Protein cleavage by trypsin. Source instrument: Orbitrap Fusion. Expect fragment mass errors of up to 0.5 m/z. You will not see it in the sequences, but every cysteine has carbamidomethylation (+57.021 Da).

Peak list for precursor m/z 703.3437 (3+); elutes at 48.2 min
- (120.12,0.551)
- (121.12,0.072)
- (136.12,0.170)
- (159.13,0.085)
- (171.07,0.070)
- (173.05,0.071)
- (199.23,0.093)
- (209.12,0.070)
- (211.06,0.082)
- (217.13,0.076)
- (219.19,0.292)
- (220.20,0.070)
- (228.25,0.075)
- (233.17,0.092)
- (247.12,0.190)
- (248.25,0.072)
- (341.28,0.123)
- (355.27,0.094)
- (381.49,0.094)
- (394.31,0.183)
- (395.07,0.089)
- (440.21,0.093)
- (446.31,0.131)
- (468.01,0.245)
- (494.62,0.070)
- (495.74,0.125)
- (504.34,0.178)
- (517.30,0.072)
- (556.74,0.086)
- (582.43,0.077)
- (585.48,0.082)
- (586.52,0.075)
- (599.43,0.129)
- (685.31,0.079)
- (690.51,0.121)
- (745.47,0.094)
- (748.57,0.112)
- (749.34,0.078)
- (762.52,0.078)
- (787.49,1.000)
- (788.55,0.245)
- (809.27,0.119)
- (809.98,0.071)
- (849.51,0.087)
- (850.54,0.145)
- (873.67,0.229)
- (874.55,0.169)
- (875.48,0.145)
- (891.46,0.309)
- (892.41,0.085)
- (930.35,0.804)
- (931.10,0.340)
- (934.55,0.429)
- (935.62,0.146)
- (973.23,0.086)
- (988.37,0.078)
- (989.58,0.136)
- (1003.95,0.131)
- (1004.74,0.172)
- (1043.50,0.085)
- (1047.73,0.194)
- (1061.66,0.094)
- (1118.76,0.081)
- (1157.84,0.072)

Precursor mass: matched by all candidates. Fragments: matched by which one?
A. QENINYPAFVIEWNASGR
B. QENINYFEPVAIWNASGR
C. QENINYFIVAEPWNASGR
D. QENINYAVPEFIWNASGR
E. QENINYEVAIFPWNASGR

Candidate E. Match counts for b and y ions: 5 for A, 6 for B, 7 for C, 4 for D and 12 for E.

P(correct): 99%
Peak annotations:
787.49	y7
930.35	b16-H2O++
120.12	imm. F
934.55	y8
891.46	b7
468.01	y8++
788.55	y7 iso1
1047.73	y9
394.31	y7++
504.34	y5
136.12	imm. Y
935.62	y8 iso1
446.31	b7++
599.43	b5
690.51	y6
355.27	b3-NH3
1061.66	b9
745.47	b6-NH3
159.13	imm. W
892.41	b7 iso1
1118.76	y10
762.52	b6
582.43	b5-NH3